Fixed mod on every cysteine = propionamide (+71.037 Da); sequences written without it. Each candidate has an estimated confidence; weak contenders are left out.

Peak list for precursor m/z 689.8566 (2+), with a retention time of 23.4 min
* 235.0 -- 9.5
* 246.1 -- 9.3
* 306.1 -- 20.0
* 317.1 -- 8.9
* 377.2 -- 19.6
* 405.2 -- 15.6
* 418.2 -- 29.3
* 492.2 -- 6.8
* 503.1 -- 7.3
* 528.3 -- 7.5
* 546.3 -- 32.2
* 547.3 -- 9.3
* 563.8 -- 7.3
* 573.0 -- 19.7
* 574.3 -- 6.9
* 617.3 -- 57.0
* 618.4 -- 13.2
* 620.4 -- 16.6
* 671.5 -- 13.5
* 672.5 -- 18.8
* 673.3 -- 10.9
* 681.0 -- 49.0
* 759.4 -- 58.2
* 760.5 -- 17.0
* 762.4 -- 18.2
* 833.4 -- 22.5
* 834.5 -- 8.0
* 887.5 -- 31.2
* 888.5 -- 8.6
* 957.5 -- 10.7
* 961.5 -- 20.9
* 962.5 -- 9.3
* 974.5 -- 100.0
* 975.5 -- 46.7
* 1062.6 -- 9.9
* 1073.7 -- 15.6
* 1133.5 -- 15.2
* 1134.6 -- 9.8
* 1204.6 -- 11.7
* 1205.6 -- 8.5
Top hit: YAAVSQAAAQTAAR
Est. probability: 0.99
Elemental formula: C58H95N19O20; Calculated monoisotopic mass: 1377.7001 Da; Matched intensity: 92%; Bond coverage: 11 of 13; Order not fixed by the main ion series: Y1-A2
Fragment assignments: 246.1 (y2+) | 317.1 (y3+) | 418.2 (y4+) | 546.3 (y5+) | 617.3 (y6+) | 759.4 (y8+) | 887.5 (y9+) | 974.5 (y10+) | 1073.7 (y11+) | 573.0 (y12++) | 235.0 (b2+) | 306.1 (b3+) | 405.2 (b4+) | 492.2 (b5+) | 620.4 (b6+) | 762.4 (b8+) | 833.4 (b9+) | 961.5 (b10+) | 1062.6 (b11+) | 1133.5 (b12+) | 1204.6 (b13+) | 957.5 (y10-NH3+) | 563.8 (y12-H2O++) | 377.2 (a4+) | 681.0 (parent-H2O++) | 547.3 (y5+ isotope) | 618.4 (y6+ isotope) | 760.5 (y8+ isotope) | 834.5 (b9+ isotope) | 888.5 (y9+ isotope) | 962.5 (b10+ isotope) | 975.5 (y10+ isotope) | 1134.6 (b12+ isotope) | 1205.6 (b13+ isotope)

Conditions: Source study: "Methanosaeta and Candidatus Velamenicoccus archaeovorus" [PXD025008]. Differential ultracentrifugation (10 000 S and 100 S), protein extraction, SDS-PAGE with 10 slices per lane, in-gel trypsin digestion, C18 ZipTip cleanup, Easy-nLC II nano-HPLC with LTQ Orbitrap Velos MS/MS. Experimental condition: run type: fraction series; organism: Methanosaeta and Candidatus Velamenicoccus archaeovorus (enrichment culture); material: cells; medium: methanogenic medium with limonene as carbon source; extract: 10 000 S pellet (10kS cells); fraction: gel slice 04. Proteolytic enzyme: trypsin. Instrument and fragmentation method: LTQ Orbitrap Velos, CID. The fragment scans are low resolution (about ±0.5 m/z).